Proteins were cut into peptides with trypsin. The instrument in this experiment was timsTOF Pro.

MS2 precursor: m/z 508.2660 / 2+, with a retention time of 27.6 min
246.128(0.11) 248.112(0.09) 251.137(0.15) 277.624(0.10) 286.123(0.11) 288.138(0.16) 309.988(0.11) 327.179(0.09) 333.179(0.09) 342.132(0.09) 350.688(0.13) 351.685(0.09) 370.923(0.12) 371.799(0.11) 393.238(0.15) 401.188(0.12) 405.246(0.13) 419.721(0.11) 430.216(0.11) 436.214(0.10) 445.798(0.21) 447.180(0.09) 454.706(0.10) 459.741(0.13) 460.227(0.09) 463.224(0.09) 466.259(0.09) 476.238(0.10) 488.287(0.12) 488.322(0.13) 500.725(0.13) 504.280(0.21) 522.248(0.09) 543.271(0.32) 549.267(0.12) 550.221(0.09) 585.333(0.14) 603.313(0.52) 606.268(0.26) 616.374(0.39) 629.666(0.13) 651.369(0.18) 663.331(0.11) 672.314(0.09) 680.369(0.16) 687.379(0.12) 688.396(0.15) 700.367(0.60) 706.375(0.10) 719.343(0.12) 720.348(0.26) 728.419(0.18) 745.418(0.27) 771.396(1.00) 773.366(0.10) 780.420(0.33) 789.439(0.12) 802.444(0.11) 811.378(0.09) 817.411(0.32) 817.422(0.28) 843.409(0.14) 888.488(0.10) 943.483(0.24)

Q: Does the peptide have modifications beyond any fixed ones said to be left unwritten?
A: Modifications to report: none.

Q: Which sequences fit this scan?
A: MIAPDELAR
Est. probability: 99%
Could also be: nothing close

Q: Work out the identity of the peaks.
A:
342.132  int. PDE
350.688  y6^2+
488.287  y4
603.313  y5
700.367  y6
771.396  y7